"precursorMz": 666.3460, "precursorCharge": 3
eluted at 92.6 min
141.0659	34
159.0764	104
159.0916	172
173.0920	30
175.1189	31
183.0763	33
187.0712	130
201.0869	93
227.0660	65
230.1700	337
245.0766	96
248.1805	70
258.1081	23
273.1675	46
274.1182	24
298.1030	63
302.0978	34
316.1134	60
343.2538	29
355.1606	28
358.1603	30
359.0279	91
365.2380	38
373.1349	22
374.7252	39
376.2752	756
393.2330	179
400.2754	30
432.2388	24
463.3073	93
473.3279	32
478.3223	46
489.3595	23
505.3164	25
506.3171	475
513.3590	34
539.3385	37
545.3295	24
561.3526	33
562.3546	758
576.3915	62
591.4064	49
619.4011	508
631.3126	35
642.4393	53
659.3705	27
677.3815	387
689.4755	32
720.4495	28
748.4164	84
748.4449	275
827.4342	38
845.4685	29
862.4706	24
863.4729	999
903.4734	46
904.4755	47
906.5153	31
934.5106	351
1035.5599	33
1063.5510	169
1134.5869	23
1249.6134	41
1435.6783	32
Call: (+229.16)-YLIEDAEADADWK(+229.16)
Conf.: 99%
Modifications: a TMT 6/10/11-plex tag on the N-terminus and a TMT 6/10/11-plex tag on K13; Elemental formula: C85[13C]8H139N17[15N]2O29; Calculated mass: 1996.0195 Da; Mass error: -1.7 ppm; Explained intensity: 86%; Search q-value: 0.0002; From protein: Inositol polyphosphate 1-phosphatase (Ipp, O76455); Measured neutral mass: 1996.016 Da; Residues whose order the peaks leave open: none
Identified fragments:
159.0764: int DA-28
159.0916: immonium W
173.0920: int AE-28
183.0763: int AE-18
187.0712: int DA
201.0869: int AE
227.0660: int ED-18
230.1700: cleaved tag
245.0766: int ED
258.1081: int ADA
273.1675: y(2)-17^2+
298.1030: int EDA-18
302.0978: int DAD
316.1134: int EDA
358.1603: int IED
365.2380: a(1)
373.1349: int ADAD
376.2752: y(1)
393.2330: b(1)
478.3223: a(2)
506.3171: b(2)
545.3295: y(2)-17
562.3546: y(2)
591.4064: a(3)
619.4011: b(3)
659.3705: y(3)-18
677.3815: y(3)
720.4495: a(4)
748.4164: y(4)
748.4449: b(4)
863.4729: b(5)
906.5153: a(6)
934.5106: b(6)
1035.5599: a(7)
1063.5510: b(7)
1134.5869: b(8)
1249.6134: b(9)
1435.6783: b(11)

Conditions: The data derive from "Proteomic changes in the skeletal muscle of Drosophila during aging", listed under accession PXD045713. Origin (species): Drosophila melanogaster. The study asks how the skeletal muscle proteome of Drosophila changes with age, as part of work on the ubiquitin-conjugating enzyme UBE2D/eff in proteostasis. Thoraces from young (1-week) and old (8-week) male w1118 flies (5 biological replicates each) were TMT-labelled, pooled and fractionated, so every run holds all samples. Experimental condition: run type: fraction series; strain: w1118; material: thorax (skeletal muscle), male; mixed conditions: age 1 week and 8 weeks; fraction: 9. enzyme=trypsin. Measured on Orbitrap Fusion (HCD).